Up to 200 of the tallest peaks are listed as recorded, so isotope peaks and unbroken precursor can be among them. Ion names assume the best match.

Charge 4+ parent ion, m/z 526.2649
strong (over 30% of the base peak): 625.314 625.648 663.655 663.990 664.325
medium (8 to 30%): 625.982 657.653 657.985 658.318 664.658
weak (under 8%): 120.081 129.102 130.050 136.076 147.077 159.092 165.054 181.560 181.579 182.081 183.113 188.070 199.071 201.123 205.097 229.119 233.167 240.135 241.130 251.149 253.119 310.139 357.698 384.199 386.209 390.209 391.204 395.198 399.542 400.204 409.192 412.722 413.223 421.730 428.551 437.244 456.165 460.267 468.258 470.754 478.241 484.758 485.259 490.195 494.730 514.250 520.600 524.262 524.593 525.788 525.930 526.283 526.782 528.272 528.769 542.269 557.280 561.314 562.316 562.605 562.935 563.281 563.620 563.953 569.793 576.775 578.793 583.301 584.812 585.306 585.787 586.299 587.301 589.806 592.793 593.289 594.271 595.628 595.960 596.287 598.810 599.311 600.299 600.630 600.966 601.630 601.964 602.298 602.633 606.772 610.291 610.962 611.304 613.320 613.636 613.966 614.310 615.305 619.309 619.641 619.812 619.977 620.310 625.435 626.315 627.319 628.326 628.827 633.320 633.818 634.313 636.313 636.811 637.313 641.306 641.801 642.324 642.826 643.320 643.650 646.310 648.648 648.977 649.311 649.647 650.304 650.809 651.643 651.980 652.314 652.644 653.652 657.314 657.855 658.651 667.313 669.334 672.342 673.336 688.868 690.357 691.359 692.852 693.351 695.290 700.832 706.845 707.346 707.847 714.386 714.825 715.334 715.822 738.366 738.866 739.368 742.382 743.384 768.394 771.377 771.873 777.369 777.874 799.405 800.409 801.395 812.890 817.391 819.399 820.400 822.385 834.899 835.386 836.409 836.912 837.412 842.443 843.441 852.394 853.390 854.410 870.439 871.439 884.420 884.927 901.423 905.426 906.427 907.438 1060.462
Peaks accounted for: 205.097 -> y1 | 460.267 -> y3 | 561.314 -> y4 | 690.357 -> y5 | 819.399 -> y6 | 906.427 -> y7 | 738.366 -> y12++ | 625.314 -> y16+++ | 663.655 -> y17+++ | 229.119 -> b2 | 598.810 -> b11++ | 399.542 -> b11+++ | 642.324 -> b12++ | 428.551 -> b12+++ | 706.845 -> b13++ | 600.299 -> b16+++ | 633.320 -> b17+++ | 672.342 -> y5-H2O | 673.336 -> y5-NH3 | 801.395 -> y6-H2O | 836.409 -> y14-NH3++ | 610.291 -> b6-NH3 | 589.806 -> b11-H2O++ | 812.890 -> b15-H2O++ | 201.123 -> a2 | 159.092 -> Imm-W | 562.316 -> y4 M+1 | 599.311 -> b11++ M+1 | 600.630 -> b16+++ M+1 | 600.966 -> b16+++ M+2 | 625.648 -> y16+++ M+1 | 625.982 -> y16+++ M+2 | 626.315 -> y16+++ M+3 | 642.826 -> b12++ M+1 | 663.990 -> y17+++ M+1 | 664.325 -> y17+++ M+2 | 664.658 -> y17+++ M+3 | 691.359 -> y5 M+1 | 707.346 -> b13++ M+1 | 707.847 -> b13++ M+2 | 738.866 -> y12++ M+1 | 739.368 -> y12++ M+2 | 820.400 -> y6 M+1 | 836.912 -> y14-NH3++ M+1 | 837.412 -> y14-NH3++ M+2 | 907.438 -> y7 M+1
Best hit: IDGQGRPRTSQSEETRVW
Assignment confidence: 99%
PTMs: none; Calculated monoisotopic mass: 2101.0301 Da; Bond coverage: 10 of 17; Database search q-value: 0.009; Precursor neutral mass: 2101.030 Da

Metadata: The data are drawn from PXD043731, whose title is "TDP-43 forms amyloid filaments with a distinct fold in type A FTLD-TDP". Taxonomy: Homo sapiens. The protease here was chymotrypsin. Peptides were fragmented with HCD and the spectra were recorded on Orbitrap Eclipse.